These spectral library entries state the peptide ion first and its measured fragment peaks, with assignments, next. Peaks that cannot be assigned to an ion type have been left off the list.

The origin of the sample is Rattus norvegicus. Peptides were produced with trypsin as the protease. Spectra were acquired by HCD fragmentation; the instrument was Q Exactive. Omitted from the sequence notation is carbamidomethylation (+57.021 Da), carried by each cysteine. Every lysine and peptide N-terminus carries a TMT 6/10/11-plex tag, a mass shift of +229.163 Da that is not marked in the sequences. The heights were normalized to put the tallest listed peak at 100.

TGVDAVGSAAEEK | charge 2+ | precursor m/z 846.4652
```text
230.170  100% cleaved tag
331.218  6% b(1)
343.161  4% internal GVDA
376.275  29% y(1)
388.241  7% b(2)
459.312  5% a(3)
487.309  6% b(3)
505.319  19% y(2)
602.334  53% b(4)
634.363  5% y(3)
673.371  26% b(5)
705.400  13% y(4)
744.444  5% a(6)
772.442  19% b(6)
776.436  6% y(5)
837.459  7% precursor-H2O^2+
837.956  15% precursor-NH3^2+
863.470  12% y(6)
920.486  26% y(7)
987.525  4% b(9)
1019.560  5% y(8)
1058.556  5% b(10)
1090.591  17% y(9)
1187.609  7% b(11)
1205.628  8% y(10)
1316.648  5% b(12)
1361.710  5% y(12)
```
Certainty: secure, 99%

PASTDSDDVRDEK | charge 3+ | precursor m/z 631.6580
```text
230.170  40% cleaved tag
318.092  1% internal DSD
370.265  2% a(2)
371.204  1% internal DVR
376.275  11% y(1)
380.211  2% y(4)-NH3^2+
398.260  6% b(2)
438.260  100% y(5)^2+
467.281  1% b(3)-H2O
485.290  4% b(3)
495.773  11% y(6)^2+
505.316  12% y(2)
586.338  5% b(4)
596.803  19% y(8)^2+
620.344  18% y(3)
694.829  5% b(11)^2+
701.365  18% b(5)
748.359  4% y(11)^2+
759.345  2% b(12)^2+
759.419  6% y(4)-NH3
783.873  4% y(12)^2+
858.482  2% y(5)-NH3
903.426  11% b(7)
1018.450  38% b(8)
1105.574  1% y(7)
1106.582  1% y(7) 13C
```
Certainty: secure, 99%